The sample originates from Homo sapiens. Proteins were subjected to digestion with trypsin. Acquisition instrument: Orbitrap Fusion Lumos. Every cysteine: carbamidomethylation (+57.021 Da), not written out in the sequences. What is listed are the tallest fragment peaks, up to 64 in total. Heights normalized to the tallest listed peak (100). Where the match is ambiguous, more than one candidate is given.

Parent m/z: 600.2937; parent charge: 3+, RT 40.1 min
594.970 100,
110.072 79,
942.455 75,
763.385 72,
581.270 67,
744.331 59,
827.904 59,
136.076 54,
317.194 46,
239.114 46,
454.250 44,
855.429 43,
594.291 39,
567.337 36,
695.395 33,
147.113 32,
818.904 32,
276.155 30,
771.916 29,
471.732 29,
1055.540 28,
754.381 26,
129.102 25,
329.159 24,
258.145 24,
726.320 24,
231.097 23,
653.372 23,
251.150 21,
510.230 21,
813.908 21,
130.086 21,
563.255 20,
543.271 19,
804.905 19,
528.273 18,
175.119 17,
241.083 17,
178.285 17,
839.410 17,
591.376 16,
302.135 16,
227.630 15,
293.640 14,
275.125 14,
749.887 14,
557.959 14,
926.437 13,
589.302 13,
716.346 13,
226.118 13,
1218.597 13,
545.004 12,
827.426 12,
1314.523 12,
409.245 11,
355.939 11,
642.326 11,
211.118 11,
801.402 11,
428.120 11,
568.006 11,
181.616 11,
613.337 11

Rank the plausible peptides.
  HTEAAAYLSCQLHAAR (confident, 99%)

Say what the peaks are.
{"y(1)": 175.119, "y(3)": 317.194, "y(4)": 454.250, "y(4) 2+": 227.630, "y(5)": 567.337, "y(6)": 695.395, "y(7)": 855.429, "y(8)": 942.455, "y(8) 2+": 471.732, "y(9)": 1055.540, "y(9) 2+": 528.273, "y(10)": 1218.597, "b(2)": 239.114, "b(5)": 510.230, "b(6)": 581.270, "b(7)": 744.331, "b(6)-H2O": 563.255, "b(7)-H2O": 726.320, "b(8)-H2O": 839.410, "b(9)-H2O": 926.437, "a(2)": 211.118, "precursor-H2O 3+": 594.291, "int TE": 231.097, "int LH": 251.150, "int TEA": 302.135, "imm H": 110.072, "imm Y": 136.076}

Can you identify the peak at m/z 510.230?
The m/z 510.230 peak is b(5), meaning the first 5 residues (HTEAA), charge 1+.

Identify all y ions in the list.
y1, y3, y4, y5, y6, y7, y8, y9 and y10.

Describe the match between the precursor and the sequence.
We calculate m/z 600.2933, so the error is +0.7 ppm.

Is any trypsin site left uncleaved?
No, none.